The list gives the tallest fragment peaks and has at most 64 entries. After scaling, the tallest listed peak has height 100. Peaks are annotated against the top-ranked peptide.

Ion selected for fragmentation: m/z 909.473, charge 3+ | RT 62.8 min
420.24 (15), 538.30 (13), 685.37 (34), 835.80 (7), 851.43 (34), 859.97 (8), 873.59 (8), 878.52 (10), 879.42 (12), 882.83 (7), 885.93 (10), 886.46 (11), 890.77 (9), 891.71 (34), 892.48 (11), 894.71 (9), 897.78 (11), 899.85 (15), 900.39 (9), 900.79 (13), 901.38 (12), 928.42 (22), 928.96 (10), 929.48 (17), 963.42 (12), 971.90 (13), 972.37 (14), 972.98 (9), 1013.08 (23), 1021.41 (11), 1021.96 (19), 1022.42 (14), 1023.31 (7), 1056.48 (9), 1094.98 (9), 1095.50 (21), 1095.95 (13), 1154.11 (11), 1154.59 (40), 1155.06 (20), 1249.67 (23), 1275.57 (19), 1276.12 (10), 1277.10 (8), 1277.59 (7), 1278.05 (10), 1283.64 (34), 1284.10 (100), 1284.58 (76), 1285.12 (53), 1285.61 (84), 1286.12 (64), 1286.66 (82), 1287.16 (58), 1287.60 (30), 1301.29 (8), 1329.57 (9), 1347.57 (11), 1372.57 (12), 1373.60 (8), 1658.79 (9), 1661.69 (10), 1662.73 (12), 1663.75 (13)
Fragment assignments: 538.30 y2, 685.37 y3, 1056.48 y7, 897.78 y13^2, 1154.11 y18^2, 420.24 b1, 835.80 b12^2, 899.85 b13^2, 972.37 b15^2, 1021.96 b16^2, 928.42 y6 or b14^2
First choice: (+304.21)-DTTRPGLQC(+57.02)SSYQGSVFSK(+304.21)
Conf.: 90%
Monoisotopic mass: 2725.3991 Da
Matched intensity: 13%
Protein match: Bifunctional protein (KY5_1314c, A0A291Q3Z8)
Position in protein: 229-247
Protein's organism: Streptomyces formicae
Stretches of unproven order: T2-G6, L7-Y12, G14-S15, S18-K19

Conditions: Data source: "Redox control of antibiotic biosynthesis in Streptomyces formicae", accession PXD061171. The material is from Streptomyces formicae. Sample conditions: material: whole-cell biomass; medium: SFM agar; time: 5 days growth. Protein digestion was performed with trypsin. Instrument and fragmentation method: Orbitrap Eclipse, CID. Fragment m/z values are accurate only to about 0.5.